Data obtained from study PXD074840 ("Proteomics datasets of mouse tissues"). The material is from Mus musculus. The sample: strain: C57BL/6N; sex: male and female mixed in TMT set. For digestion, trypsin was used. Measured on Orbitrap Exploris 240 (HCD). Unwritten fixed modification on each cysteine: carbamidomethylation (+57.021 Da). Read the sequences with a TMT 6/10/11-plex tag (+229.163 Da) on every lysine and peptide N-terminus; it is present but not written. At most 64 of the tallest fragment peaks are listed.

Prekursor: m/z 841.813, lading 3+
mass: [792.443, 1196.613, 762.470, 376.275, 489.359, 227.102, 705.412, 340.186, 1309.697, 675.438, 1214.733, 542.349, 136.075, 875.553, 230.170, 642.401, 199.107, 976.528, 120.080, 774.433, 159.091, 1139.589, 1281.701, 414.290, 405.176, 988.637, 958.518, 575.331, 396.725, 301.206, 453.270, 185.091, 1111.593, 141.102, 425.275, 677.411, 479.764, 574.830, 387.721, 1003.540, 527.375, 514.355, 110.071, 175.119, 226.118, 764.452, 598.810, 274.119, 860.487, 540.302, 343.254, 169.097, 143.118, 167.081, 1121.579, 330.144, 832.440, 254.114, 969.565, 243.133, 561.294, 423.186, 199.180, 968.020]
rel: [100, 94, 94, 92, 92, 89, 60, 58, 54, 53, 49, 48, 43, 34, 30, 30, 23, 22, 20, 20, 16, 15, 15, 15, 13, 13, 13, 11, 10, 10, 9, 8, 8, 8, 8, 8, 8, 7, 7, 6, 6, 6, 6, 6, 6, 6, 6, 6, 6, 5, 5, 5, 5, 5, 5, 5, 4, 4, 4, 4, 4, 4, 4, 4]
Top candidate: ALQYSPSYGIPELLSWLK (0.99)
Formula: C115[13C]8H189N23[15N]2O31
Theoretical neutral mass: 2522.4190 Da
Protein's organism: Mus musculus
Ion assignments:
m/z 792.44: b5
m/z 1196.61: b9
m/z 762.47: y4
m/z 376.28: y1
m/z 489.36: y2
m/z 227.10: int. PE
m/z 705.41: b4
m/z 340.19: int. IPE
m/z 1309.70: b10
m/z 675.44: y3
m/z 1214.73: y8
m/z 542.35: b3
m/z 136.08: imm. Y
m/z 875.55: y5
m/z 230.17: intact tag
m/z 199.11: int. PE-CO
m/z 976.53: b7
m/z 774.43: b5-H2O
m/z 159.09: imm. W
m/z 1139.59: b8
m/z 1281.70: a10
m/z 414.29: b2
m/z 405.18: int. PSYG
m/z 988.64: y6
m/z 958.52: b7-H2O
m/z 301.21: b1
m/z 453.27: int. IPEL
m/z 185.09: int. SP
m/z 1111.59: a8
m/z 514.36: a3
m/z 764.45: a5
m/z 274.12: int. SW
m/z 540.30: int. PELLS
m/z 167.08: int. SP-H2O
m/z 1121.58: b8-H2O
m/z 243.13: int. EL